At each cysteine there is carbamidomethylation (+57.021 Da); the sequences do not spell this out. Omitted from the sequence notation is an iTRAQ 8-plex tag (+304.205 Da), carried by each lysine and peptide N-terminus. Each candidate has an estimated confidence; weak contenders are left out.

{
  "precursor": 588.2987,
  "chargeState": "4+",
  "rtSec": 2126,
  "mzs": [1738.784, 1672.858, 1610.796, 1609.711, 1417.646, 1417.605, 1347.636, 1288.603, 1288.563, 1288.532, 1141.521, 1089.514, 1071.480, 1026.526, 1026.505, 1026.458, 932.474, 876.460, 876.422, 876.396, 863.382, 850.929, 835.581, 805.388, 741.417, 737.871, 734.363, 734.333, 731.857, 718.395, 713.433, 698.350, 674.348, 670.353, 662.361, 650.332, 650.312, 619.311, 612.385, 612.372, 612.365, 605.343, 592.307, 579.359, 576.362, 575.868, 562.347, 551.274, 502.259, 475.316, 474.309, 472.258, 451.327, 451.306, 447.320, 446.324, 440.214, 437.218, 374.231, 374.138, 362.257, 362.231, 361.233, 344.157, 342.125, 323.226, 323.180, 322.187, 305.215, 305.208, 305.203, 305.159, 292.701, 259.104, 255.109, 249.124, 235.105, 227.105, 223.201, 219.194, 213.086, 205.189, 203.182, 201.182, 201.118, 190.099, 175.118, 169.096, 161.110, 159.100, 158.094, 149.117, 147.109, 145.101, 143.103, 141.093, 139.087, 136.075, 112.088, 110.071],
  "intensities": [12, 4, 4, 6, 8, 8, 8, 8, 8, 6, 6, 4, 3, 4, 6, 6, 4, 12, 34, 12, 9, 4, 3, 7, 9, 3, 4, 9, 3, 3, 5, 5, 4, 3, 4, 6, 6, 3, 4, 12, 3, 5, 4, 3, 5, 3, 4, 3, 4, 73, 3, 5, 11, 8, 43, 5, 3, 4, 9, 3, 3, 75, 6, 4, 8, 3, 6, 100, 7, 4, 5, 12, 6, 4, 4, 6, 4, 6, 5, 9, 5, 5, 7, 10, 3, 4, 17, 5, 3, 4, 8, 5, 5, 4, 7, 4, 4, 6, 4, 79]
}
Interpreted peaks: y1+ +R 175.118, y2+ +F 322.187, y3+ +D 437.218, y5+ +VN 650.332, y7+ +PE 876.422, y11++ 674.348, y12++ +D 731.857, y13++ +F 805.388, y14+ +E 1738.784, b1+ +G 362.231, b2+ +L 475.316, b3+ +H 612.372, b4+ +E 741.417, b6++ +FD 502.259, b10++ 737.871, b12++ +PE 850.929, y1-NH3+ 158.094, y2-NH3+ 305.159, a2+ 447.320, int(DP) 213.086, int(PEVN) 440.214, Imm-H 110.071, Imm-R-NH3 112.088, cleaved tag 305.215
First choice: GLHEFDSLRDPEVNDFR [very high, 99%]
Molecular formula: C96[13C]7H156N29[15N]O33
Error: +0.0 ppm
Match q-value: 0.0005
Protein's organism: Felis catus
Precursor neutral mass: 2349.166 Da
Order not fixed by the main ion series: S7-D10, P11-E12, V13-N14

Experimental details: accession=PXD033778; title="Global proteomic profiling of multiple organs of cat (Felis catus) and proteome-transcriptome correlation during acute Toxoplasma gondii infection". Species: Felis catus. Sample details: time: 7 days post-infection. Digest: trypsin. Spectra were acquired on TripleTOF 5600.